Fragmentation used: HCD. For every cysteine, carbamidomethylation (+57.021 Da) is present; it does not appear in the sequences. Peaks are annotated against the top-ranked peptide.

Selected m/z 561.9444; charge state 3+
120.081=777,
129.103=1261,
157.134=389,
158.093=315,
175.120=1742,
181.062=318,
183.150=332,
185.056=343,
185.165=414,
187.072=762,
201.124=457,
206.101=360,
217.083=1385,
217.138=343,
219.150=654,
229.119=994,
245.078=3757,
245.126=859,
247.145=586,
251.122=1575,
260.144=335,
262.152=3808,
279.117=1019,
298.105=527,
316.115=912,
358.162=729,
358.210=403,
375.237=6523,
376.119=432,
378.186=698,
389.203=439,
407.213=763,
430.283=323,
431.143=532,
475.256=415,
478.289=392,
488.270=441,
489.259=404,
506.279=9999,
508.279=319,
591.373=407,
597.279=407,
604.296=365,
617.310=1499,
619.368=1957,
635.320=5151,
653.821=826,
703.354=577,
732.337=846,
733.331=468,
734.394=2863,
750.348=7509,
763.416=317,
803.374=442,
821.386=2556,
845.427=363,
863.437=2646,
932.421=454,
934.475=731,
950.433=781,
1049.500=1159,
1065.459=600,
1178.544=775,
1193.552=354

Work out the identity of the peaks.
175.120 [y1], 262.152 [y2], 375.237 [y3], 635.320 [y5], 750.348 [y6], 821.386 [y7], 950.433 [y8], 1065.459 [y9], 260.144 [b2], 407.213 [b3], 506.279 [b4], 619.368 [b5], 734.394 [b6], 863.437 [b7], 934.475 [b8], 1049.500 [b9], 1178.544 [b10], 158.093 [y1-NH3], 245.126 [y2-NH3], 358.210 [y3-NH3], 617.310 [y5-H2O], 732.337 [y6-H2O], 803.374 [y7-H2O], 932.421 [y8-H2O], 389.203 [b3-H2O], 488.270 [b4-H2O], 489.259 [b4-NH3], 845.427 [b7-H2O], 478.289 [a4], 591.373 [a5], 187.072 [int AD], 201.124 [int LS], 217.083 [int DE-CO], 219.150 [int FV-CO], 229.119 [int LD], 245.078 [int DE], 247.145 [int FV], 251.122 [int MF-CO], 279.117 [int MF], 298.105 [int DEA-H2O], 316.115 [int DEA], 358.162 [int LDE], 376.119 [int DEM], 378.186 [int MFV], 431.143 [int DEAD], 475.256 [int FVLD], 120.081 [imm F]

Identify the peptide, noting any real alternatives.
  KMFVLDEADEMLSR (firm, 99%)

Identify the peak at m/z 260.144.
m/z 260.144: b2, the first 2 residues (KM), charge 1+.

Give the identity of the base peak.
Ion: b4. m/z: 506.279. Corresponds to the first 4 residues (KMFV), charge 1+.